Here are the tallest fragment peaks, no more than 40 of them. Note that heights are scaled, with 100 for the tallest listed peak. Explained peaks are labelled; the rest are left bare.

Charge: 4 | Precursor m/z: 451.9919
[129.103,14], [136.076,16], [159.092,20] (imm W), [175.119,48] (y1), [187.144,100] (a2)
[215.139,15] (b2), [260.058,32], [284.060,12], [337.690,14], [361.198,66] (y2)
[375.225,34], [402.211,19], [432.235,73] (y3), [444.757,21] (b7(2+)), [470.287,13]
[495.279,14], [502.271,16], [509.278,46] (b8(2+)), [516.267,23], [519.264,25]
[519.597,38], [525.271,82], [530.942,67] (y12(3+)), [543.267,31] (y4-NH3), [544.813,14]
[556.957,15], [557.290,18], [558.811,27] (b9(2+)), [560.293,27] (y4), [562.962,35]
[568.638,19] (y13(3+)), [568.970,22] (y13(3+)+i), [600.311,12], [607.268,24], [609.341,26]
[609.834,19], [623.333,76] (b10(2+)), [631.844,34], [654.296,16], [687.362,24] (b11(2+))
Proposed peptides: {"TLFVRRDEVEQAWR": "confident, 99%"}
Formula: C80H125N25O23
Monoisotopic mass: 1803.9380 Da
Share of listed intensity explained: 55%
Bond coverage: 9 of 13
Residues whose order the peaks leave open: F3-D7

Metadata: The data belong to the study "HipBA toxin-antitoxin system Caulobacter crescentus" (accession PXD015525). The sample was taken from Caulobacter vibrioides NA1000. The sample: strain: NA1000; material: cells; genotype: wild type; time: exponential phase; medium: PYE; extract: SCX fraction, IMAC phosphopeptide enrichment. Cleavage enzyme: trypsin. Spectra were acquired by HCD fragmentation; the instrument was Q Exactive.